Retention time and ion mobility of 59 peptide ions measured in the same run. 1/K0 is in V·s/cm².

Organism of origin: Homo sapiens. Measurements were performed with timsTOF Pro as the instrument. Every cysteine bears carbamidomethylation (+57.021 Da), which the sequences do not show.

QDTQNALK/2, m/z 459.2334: 6.1 min, 1/K0 0.819
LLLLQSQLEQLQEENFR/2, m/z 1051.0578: 89.5 min, 1/K0 1.221
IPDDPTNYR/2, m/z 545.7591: 34.0 min, 1/K0 0.874
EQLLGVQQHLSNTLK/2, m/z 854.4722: 50.6 min, 1/K0 1.112
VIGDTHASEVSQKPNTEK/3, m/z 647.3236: 21.4 min, 1/K0 0.922
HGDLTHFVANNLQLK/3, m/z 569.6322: 54.4 min, 1/K0 0.882
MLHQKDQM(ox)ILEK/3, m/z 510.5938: 23.6 min, 1/K0 0.883
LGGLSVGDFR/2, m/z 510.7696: 56.0 min, 1/K0 0.860
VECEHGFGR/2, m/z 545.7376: 17.0 min, 1/K0 0.870
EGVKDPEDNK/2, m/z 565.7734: 7.6 min, 1/K0 0.862
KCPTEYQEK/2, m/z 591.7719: 2.8 min, 1/K0 0.890
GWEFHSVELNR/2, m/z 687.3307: 50.8 min, 1/K0 0.998
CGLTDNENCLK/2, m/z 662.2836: 32.3 min, 1/K0 0.967
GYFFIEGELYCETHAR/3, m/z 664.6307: 72.2 min, 1/K0 0.950
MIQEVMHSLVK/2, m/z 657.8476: 53.1 min, 1/K0 0.994
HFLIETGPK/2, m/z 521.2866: 35.2 min, 1/K0 0.867
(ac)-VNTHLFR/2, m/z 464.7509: 40.0 min, 1/K0 0.819
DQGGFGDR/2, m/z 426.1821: 15.5 min, 1/K0 0.768
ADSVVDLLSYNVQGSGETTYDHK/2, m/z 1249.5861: 70.6 min, 1/K0 1.333
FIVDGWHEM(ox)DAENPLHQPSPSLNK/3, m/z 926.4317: 61.3 min, 1/K0 1.030
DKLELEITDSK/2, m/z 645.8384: 43.1 min, 1/K0 0.967
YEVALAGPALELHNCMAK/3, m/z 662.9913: 64.1 min, 1/K0 0.917
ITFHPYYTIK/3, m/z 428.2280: 49.5 min, 1/K0 0.808
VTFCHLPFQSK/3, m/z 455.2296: 49.9 min, 1/K0 0.762
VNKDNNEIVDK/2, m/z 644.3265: 14.0 min, 1/K0 0.932
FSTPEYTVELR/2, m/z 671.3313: 57.0 min, 1/K0 0.974
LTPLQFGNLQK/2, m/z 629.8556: 59.8 min, 1/K0 0.949
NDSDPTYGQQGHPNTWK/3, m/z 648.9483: 28.2 min, 1/K0 0.855
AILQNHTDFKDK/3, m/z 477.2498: 24.7 min, 1/K0 0.763
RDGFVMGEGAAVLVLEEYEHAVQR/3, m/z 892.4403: 93.4 min, 1/K0 1.141
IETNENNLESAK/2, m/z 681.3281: 26.5 min, 1/K0 0.970
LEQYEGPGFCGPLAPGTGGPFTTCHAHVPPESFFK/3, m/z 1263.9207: 77.9 min, 1/K0 1.148
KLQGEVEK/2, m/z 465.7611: 1.2 min, 1/K0 0.825
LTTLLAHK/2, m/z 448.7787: 26.7 min, 1/K0 0.831
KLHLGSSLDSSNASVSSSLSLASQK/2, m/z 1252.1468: 51.8 min, 1/K0 1.331
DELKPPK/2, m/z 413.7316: 17.1 min, 1/K0 0.770
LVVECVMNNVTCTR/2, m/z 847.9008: 60.2 min, 1/K0 1.095
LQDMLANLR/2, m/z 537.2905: 55.9 min, 1/K0 0.897
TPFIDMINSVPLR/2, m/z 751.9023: 87.6 min, 1/K0 1.030
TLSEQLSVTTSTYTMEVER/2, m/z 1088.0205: 67.9 min, 1/K0 1.236
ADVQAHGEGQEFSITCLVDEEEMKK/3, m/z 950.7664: 64.2 min, 1/K0 1.165
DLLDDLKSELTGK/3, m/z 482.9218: 90.0 min, 1/K0 0.792
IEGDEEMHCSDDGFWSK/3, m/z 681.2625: 47.8 min, 1/K0 0.864
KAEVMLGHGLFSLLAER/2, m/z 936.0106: 74.7 min, 1/K0 1.173
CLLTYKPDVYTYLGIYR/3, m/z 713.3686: 81.2 min, 1/K0 0.987
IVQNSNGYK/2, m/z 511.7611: 13.2 min, 1/K0 0.840
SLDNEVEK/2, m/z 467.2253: 20.7 min, 1/K0 0.843
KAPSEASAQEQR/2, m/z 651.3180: 3.4 min, 1/K0 0.916
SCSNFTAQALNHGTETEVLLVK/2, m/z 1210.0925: 62.9 min, 1/K0 1.341
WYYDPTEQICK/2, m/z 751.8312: 57.3 min, 1/K0 1.000
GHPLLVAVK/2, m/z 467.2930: 31.1 min, 1/K0 0.861
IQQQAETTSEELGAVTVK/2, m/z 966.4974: 47.6 min, 1/K0 1.182
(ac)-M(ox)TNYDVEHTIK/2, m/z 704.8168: 27.6 min, 1/K0 1.010
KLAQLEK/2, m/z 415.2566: 9.5 min, 1/K0 0.793
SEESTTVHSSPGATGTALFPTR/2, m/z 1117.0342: 44.7 min, 1/K0 1.218
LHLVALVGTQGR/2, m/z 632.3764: 48.3 min, 1/K0 0.963
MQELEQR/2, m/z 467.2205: 20.1 min, 1/K0 0.818
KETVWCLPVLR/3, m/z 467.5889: 64.9 min, 1/K0 0.763
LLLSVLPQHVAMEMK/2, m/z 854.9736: 74.4 min, 1/K0 1.179